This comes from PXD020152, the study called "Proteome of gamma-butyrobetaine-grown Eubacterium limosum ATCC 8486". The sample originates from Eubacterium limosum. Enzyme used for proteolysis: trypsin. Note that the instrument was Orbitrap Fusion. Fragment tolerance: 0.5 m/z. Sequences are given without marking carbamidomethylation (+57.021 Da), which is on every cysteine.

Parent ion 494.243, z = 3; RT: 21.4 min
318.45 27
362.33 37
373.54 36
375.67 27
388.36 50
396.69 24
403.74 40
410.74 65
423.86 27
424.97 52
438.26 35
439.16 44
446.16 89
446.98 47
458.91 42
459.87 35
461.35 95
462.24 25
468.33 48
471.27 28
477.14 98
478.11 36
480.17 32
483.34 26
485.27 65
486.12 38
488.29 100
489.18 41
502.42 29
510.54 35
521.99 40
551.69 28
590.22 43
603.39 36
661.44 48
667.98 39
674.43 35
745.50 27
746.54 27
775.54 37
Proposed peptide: KMIDM[Oxidation]ANAEVGSAK
Confidence: 0.60
Next best: KM[Oxidation]IDMANAEVGSAK 0.40
Protein's organism: Eubacterium limosum
Observed mass: 1479.707 Da
Matched peaks (top candidate):
362.33 → y4
461.35 → y5
661.44 → y7
775.54 → y8
388.36 → y8^2
423.86 → y9^2
488.29 → b4
318.45 → b5^2
410.74 → b7^2
667.98 → b13^2
471.27 → b4-NH3
462.24 → y5+i
489.18 → b4+i